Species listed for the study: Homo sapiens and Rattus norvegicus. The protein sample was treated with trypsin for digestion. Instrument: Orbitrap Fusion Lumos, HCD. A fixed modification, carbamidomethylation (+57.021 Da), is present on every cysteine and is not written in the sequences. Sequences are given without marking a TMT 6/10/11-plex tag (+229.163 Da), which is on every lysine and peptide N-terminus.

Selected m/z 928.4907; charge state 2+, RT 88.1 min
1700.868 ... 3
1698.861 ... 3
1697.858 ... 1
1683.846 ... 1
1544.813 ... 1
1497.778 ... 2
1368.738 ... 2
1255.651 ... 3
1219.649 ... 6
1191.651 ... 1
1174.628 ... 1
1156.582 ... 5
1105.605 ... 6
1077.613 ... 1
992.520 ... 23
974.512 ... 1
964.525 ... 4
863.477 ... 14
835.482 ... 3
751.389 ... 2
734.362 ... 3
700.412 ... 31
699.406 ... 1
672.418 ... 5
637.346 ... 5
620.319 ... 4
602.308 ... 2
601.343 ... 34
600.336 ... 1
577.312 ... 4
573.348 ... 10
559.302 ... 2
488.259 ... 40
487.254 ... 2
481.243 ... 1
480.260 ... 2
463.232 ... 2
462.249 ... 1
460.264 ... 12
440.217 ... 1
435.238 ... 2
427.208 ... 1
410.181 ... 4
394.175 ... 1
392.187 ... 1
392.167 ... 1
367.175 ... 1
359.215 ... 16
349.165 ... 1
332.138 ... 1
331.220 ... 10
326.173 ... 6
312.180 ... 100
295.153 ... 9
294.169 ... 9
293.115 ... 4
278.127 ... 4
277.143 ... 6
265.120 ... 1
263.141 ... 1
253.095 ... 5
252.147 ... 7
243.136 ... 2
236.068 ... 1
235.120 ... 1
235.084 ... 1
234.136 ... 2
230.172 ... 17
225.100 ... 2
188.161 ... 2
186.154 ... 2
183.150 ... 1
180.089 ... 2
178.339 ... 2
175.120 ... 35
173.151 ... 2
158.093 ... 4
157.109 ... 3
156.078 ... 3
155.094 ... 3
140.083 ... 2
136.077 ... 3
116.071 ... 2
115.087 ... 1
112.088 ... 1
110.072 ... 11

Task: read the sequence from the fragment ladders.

The precursor has m/z 928.4907 and charge 2+, which gives a neutral mass of 1854.967 Da.

The y series is read from the C-terminus and starts from water plus a proton (19.018):
y1 175.120: +156.102 = R
y2 312.180: +137.060 = H
y3 427.208: +115.028 = D
y5 637.346: +210.138 = a mass that would fit L/I + P
y6 751.389: +114.043 = N
y ion 1156.582: +405.193 = a gap of unknown composition
y ion 1255.651: +99.069 = V
y ion 1368.738: +113.087 = L/I
y ion 1497.778: +129.040 = E
Remainder from the last y ion to MH+: 358.20 = E with the terminal +229.16

From a start of one proton (1.007), the b ions read from the N-terminal end:
b1 359.215: +358.208 = E with the terminal +229.16
b2 488.259: +129.044 = E
b3 601.343: +113.084 = L/I
b4 700.412: +99.069 = V
b5 863.477: +163.065 = Y
b6 992.520: +129.043 = E
b7 1105.605: +113.085 = L/I
b8 1219.649: +114.044 = N
b ion 1544.813: +325.164 = a gap of unknown composition
(MH+ - H2O) less the final b ion: 293.15 = a mass that would fit H + R

Reading, N- to C-terminus: EELVYELN<gap 210.138>DHR (unresolved stretches are given as masses). Each L may be isoleucine.

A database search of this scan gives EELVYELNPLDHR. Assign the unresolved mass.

Gap 210.138 -> PL (210.137)
Peptide mass: 1854.968 Da (calculated).

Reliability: secure
Annotation: 312.180 -> y2+; 488.259 -> b2+; 175.120 -> y1+; 601.343 -> b3+; 700.412 -> b4+; 992.520 -> b6+; 230.172 -> cleaved tag; 359.215 -> b1+; 863.477 -> b5+; 460.264 -> a2+; 110.072 -> imm H; 331.220 -> a1+; 573.348 -> a3+; 295.153 -> y2-NH3+; 294.169 -> y2-H2O+; 326.173 -> int PLD; 1105.605 -> b7+; 1219.649 -> b8+; 637.346 -> y5+; 1156.582 -> y9+; 253.095 -> int DH; 672.418 -> a4+; 158.093 -> y1-NH3+; 964.525 -> a6+; 620.319 -> y5-NH3+; 293.115 -> int YE; 410.181 -> y3-NH3+; 157.109 -> y1-H2O+; 1255.651 -> y10+; 835.482 -> a5+; 136.077 -> imm Y; 734.362 -> y6-NH3+; 463.232 -> int PLDH; 1368.738 -> y11+; 225.100 -> int DH-CO; 1497.778 -> y12+; 751.389 -> y6+; 243.136 -> int EL; 1191.651 -> a8+; 112.088 -> imm R-NH3; 427.208 -> y3+; 440.217 -> int NPLD; 1544.813 -> b11+; 974.512 -> b6-H2O+; 392.187 -> int VYE; 263.141 -> int VY; 1077.613 -> a7+; 265.120 -> int YE-CO